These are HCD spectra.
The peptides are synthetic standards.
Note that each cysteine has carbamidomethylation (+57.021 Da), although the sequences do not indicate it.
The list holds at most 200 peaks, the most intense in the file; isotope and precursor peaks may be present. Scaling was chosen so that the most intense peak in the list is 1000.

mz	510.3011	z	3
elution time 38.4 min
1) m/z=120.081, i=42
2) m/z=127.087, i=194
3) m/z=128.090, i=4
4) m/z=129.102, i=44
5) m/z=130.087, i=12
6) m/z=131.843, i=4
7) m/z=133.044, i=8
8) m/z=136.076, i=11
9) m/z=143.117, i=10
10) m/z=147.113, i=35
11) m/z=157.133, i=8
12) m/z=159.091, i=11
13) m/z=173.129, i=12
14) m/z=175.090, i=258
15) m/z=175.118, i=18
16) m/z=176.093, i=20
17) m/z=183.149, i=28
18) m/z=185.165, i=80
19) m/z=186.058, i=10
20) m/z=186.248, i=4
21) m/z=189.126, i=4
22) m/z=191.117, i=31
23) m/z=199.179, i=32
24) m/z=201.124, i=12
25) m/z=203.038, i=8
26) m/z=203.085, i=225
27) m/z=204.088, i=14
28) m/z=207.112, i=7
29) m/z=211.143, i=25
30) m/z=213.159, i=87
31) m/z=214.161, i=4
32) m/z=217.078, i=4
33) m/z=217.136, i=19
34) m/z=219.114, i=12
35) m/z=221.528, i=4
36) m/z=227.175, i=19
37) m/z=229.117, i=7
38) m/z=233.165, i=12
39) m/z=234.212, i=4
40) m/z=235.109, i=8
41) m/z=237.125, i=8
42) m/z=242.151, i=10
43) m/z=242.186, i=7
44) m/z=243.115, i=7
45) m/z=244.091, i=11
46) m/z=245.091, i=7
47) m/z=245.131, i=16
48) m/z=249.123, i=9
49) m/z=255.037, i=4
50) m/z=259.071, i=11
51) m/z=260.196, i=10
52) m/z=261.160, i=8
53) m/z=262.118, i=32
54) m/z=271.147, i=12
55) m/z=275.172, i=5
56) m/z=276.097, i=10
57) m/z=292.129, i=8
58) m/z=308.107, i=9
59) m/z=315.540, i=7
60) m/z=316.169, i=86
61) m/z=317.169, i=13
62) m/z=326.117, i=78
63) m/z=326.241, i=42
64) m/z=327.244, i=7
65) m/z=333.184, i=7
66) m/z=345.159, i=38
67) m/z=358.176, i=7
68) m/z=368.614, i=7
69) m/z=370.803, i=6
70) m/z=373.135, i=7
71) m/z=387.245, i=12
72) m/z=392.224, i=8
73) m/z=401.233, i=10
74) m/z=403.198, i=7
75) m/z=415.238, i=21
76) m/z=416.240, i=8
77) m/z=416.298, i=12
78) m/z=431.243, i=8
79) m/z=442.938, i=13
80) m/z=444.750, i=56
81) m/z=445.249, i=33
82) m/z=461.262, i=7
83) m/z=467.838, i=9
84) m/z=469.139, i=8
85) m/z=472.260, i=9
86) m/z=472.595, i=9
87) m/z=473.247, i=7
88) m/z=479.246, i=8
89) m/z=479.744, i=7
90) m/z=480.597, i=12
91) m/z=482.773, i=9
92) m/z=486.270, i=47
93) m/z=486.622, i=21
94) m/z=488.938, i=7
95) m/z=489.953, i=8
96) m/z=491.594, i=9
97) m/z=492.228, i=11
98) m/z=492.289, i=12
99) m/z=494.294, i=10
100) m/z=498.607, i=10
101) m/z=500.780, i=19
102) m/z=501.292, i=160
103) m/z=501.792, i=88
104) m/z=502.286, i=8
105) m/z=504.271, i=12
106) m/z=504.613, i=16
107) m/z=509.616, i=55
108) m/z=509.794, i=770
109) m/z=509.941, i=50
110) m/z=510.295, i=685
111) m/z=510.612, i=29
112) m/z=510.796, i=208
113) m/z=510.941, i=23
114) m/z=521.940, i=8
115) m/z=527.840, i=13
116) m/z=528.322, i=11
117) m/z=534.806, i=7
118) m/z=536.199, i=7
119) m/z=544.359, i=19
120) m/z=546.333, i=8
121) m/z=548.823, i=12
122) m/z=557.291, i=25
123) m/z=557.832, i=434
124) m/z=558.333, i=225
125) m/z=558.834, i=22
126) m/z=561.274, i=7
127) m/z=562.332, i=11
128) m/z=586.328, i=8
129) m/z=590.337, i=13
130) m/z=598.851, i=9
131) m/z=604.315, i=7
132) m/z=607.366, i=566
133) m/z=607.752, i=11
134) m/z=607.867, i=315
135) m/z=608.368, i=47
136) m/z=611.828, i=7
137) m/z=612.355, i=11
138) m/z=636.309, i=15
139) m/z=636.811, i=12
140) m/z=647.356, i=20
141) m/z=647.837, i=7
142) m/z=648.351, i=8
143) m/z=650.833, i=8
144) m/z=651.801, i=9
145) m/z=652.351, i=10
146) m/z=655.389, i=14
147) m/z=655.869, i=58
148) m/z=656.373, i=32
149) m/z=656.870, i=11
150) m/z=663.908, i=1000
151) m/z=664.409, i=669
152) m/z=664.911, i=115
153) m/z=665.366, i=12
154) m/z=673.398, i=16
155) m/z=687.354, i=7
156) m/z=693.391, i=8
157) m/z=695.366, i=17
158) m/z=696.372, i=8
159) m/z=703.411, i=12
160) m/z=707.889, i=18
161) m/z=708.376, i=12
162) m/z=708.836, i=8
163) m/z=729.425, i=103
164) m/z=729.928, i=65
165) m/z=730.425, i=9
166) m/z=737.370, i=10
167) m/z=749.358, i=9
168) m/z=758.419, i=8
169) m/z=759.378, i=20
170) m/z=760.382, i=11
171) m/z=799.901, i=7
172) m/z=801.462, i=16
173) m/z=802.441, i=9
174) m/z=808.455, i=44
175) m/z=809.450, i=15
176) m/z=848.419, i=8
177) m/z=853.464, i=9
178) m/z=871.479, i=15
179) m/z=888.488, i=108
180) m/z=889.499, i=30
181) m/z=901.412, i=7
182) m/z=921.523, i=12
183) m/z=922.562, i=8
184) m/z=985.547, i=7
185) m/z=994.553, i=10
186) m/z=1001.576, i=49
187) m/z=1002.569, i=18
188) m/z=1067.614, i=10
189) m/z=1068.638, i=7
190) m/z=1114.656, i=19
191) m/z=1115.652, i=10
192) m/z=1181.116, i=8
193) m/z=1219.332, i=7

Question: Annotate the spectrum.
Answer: 129.10: y1-H2O, 130.09: y1-NH3, 147.11: y1, 173.13: int(IS-CO), 175.09: a2, 176.09: a2 M+1, 185.17: int(LV-CO), 199.18: int(II-CO), 201.12: int(IS), 203.09: b2, 204.09: b2 M+1, 213.16: int(LV), 214.16: int(LV) M+1, 217.14: int(ML-CO), 227.18: int(II), 242.19: y2-H2O, 245.13: int(ML), 260.20: y2, 316.17: b3, 317.17: b3 M+1, 326.24: int(LVI), 327.24: int(LVI) M+1, 387.25: a4, 392.22: y6-H2O^2+, 401.23: y6^2+, 415.24: b4, 416.24: b4 M+1, 416.30: y3, 442.94: y11^3+, 444.75: y7^2+, 445.25: y7^2+ M+1, 486.62: y12^3+, 492.29: y8-H2O^2+, 501.29: y8^2+, 501.79: y8^2+ M+1, 528.32: b5, 544.36: y4, 548.82: y9-H2O^2+, 557.83: y9^2+, 558.33: y9^2+ M+1, 558.83: y9^2+ M+2, 598.85: y10-NH3^2+, 607.37: y10^2+, 607.87: y10^2+ M+1, 608.37: y10^2+ M+2, 655.39: y5-H2O, 663.91: y11^2+, 664.41: y11^2+ M+1, 664.91: y11^2+ M+2, 673.40: y5, 729.43: y12^2+, 729.93: y12^2+ M+1, 730.43: y12^2+ M+2, 801.46: y6, 888.49: y7, 985.55: b9, 1001.58: y8, 1114.66: y9, 1115.65: y9 M+1

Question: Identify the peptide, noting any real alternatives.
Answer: AMLVIISQEQRLK
How sure: 0.99